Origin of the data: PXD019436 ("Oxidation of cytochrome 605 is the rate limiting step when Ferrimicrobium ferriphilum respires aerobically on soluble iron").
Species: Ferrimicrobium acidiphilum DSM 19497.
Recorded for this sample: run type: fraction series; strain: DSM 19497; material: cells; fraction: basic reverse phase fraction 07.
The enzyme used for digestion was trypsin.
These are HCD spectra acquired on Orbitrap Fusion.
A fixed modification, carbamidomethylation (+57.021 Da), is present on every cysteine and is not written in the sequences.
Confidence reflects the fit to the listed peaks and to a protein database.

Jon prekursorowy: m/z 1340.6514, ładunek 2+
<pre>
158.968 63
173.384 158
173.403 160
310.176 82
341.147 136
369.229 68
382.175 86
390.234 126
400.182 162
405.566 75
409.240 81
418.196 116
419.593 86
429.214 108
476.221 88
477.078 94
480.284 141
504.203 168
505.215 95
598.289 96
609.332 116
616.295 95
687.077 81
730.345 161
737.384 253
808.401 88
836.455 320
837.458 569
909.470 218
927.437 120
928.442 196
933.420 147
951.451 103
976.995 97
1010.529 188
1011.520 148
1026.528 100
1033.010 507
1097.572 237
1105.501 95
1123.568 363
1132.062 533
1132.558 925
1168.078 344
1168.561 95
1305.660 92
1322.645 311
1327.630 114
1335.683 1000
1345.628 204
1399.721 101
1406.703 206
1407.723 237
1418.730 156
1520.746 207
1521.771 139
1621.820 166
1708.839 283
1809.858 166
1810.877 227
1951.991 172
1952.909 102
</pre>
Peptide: TSASAPTPSATSTNAPDLTTAGAQ[Deamidated]AVYK (confidence 0.98)
Theoretical neutral mass: 2679.2875 Da
Error: +0.3 ppm
Intensity explained: 47%
Bonds covered: 14 of 27
Protein: Oligopeptide-binding protein AppA (appA1, A0A0D8FR19)
Species: Ferrimicrobium acidiphilum
Peak identities: y13 at 1335.683; y23^2 13C at 1132.558; y23^2 at 1132.062; y21^2 at 1033.010; y17 at 1708.839; y7 at 737.384; y9 at 909.470; y15 at 1520.746; y14 at 1406.703; b15 at 1345.628; y10 at 1010.529; y16 at 1621.820; b5-18 at 400.182; y4 at 480.284; y5 at 609.332; b5 at 418.196; b15-18 at 1327.630; b7-18 at 598.289; b7 at 616.295; y2 at 310.176; y3 at 409.240